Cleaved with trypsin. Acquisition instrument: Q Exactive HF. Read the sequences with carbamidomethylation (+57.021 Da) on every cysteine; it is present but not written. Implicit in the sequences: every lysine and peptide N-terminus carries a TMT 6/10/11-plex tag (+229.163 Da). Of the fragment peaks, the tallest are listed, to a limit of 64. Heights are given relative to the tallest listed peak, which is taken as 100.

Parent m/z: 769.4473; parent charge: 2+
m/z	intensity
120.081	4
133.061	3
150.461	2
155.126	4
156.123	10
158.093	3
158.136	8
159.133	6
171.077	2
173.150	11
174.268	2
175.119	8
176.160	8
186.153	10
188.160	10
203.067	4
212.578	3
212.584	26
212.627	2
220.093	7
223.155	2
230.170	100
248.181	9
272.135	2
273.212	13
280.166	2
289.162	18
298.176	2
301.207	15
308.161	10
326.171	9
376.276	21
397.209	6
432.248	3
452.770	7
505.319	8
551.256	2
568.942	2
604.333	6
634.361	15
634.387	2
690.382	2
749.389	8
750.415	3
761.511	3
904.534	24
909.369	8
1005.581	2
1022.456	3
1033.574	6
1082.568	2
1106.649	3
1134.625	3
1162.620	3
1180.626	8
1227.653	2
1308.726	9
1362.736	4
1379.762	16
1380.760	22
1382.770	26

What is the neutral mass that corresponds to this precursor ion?
1536.880 Da, which is the difference m/z − 1.00728 multiplied by 2.

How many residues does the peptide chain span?
7 residues.

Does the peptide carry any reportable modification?
No, nothing to report.

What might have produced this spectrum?
AMKDEEK
Estimated probability: 0.99
Also possible: none

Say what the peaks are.
cleaved tag	230.170
a1	273.212
b1	301.207
y1	376.276
b2	432.248
b4++	452.770
y2	505.319
internal MKD	604.333
y3	634.361
y4	749.389
a3	761.511
b4	904.534
a5	1005.581
b5	1033.574
y5	1106.649
a6	1134.625
b6	1162.620

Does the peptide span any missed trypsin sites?
Yes, 1; the enzyme did not cut after K3.

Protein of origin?
Tropomyosin beta chain (Tpm2, P58774), residues 134 to 140 (other genes whose proteins hold it: 1).

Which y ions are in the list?
y1, y2, y3, y4 and y5.

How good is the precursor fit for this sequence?
Theory gives m/z 769.4468; the error is then +0.7 ppm.